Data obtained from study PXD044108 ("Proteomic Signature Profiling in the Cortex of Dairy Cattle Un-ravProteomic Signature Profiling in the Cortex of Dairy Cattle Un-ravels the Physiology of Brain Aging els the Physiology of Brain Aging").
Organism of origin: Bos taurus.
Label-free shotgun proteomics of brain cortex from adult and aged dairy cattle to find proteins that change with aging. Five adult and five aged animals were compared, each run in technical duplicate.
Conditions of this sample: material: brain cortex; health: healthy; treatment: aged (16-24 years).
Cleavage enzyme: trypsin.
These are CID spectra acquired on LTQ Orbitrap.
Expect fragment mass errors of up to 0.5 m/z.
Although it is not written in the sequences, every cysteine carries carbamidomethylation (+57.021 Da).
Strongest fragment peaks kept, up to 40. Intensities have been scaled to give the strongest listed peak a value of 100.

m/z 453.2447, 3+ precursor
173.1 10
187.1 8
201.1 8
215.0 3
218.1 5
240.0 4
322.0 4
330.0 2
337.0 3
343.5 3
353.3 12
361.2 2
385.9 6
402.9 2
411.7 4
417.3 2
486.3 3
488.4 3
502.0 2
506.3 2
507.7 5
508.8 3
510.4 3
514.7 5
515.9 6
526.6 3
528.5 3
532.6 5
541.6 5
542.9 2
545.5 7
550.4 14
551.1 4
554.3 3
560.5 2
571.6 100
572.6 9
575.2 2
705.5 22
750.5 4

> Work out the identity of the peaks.
y4 550.4
y9^2+ 571.6

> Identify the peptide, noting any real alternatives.
TDILAYMKQFK (prob. 85%)

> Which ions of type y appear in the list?
y4 and y9.

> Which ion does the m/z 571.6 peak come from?
It is y9^2+ at m/z 571.6: the last 9 residues (ILAYMKQFK), charge 2+.

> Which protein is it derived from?
Glutathione peroxidase (GPX5, A0A3Q1M7E3), residues 207 to 217; the same sequence is also encoded elsewhere (other genes: 1).